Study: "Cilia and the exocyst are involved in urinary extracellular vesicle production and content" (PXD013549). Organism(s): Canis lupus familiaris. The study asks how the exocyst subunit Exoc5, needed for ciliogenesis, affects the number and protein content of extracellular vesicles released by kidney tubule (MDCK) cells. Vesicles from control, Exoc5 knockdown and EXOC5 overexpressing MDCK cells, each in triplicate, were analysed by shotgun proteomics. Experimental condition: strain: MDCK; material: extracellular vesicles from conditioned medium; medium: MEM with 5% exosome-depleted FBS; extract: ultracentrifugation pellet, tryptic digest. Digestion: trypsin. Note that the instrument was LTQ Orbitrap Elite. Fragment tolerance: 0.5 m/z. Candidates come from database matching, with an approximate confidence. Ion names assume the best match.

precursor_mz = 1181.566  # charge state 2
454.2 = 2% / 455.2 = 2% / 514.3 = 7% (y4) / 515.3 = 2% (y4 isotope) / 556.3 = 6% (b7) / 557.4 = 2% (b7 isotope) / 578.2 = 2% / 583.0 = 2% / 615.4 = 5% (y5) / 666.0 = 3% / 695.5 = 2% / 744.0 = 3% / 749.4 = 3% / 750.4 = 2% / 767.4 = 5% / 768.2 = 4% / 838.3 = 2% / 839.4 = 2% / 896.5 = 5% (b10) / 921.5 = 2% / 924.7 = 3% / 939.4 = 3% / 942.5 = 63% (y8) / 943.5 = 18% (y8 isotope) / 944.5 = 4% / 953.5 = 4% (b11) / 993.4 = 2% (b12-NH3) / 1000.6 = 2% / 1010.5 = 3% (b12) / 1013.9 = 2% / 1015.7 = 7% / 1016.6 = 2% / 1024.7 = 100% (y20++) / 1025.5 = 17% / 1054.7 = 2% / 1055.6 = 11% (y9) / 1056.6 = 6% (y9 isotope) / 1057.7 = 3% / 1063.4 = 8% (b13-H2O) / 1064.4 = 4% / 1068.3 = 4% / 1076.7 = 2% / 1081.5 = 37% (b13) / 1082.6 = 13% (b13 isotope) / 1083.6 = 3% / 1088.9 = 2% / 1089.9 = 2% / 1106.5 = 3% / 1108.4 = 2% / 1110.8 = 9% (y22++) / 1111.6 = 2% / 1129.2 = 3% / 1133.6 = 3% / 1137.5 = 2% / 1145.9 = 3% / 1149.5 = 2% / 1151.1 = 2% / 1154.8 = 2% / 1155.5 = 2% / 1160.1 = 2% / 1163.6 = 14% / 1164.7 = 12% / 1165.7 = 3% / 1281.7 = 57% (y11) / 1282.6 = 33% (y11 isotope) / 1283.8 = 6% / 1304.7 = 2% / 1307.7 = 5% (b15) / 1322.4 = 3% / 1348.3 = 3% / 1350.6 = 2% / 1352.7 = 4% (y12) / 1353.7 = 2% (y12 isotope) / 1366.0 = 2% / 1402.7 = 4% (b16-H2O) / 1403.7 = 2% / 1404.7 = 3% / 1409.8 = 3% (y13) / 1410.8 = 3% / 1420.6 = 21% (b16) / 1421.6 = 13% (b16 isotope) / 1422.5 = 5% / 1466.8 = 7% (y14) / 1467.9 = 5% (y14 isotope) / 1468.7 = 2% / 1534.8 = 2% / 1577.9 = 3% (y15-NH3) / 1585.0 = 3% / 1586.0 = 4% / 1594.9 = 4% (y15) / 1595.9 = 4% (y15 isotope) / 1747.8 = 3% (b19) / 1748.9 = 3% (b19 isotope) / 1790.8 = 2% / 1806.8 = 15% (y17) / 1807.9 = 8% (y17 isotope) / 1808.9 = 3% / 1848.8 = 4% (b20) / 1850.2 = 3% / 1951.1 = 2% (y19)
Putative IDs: {"AAGDPGSPDQGGAPELPTETPIER": "very high, 99%"}
Modified residues: none | Molecular formula: C99H156N28O39 | Monoisotopic mass: 2361.1084 Da | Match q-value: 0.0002 | Order not shown by the fragments: G3-D4, G6-S7, P8-D9, P14-E15, P17-E19, P21-R24